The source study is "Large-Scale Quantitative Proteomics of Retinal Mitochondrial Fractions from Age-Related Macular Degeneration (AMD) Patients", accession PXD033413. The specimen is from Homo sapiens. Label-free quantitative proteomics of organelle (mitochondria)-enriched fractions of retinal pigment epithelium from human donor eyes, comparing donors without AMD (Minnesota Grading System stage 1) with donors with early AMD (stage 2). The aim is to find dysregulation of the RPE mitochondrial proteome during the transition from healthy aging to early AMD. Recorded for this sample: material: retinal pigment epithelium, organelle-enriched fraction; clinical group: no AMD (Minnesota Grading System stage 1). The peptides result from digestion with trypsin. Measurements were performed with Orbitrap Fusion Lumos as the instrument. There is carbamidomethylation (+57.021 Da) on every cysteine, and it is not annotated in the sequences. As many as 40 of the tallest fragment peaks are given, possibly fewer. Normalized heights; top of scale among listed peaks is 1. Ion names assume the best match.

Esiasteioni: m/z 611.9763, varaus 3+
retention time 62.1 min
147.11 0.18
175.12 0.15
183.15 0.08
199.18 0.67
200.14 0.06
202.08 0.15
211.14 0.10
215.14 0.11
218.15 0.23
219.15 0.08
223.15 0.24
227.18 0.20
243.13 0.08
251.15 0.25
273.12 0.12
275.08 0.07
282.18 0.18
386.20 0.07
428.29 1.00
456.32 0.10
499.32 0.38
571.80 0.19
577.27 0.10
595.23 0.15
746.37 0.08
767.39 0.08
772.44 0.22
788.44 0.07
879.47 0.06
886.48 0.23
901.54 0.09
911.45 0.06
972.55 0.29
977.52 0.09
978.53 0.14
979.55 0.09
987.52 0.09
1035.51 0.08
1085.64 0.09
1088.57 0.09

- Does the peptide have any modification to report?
  Negative.

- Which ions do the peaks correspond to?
  y1 +K: 147.11
y2 +A: 218.15
y4 +PL: 428.29
y5 +A: 499.32
y7 +CL: 772.44
y8 +N: 886.48
y9 +T: 987.52
y10 +T: 1088.57
b2 +II: 227.18
y2-H2O: 200.14
a2: 199.18
internal PL-CO: 183.15
internal SN: 202.08
internal PL: 211.14
internal SNA: 273.12
internal NC: 275.08
internal LAP: 282.18
internal ISNA: 386.20

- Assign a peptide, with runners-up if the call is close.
  IISNASCTTNCLAPLAK
Confidence in the match: 0.99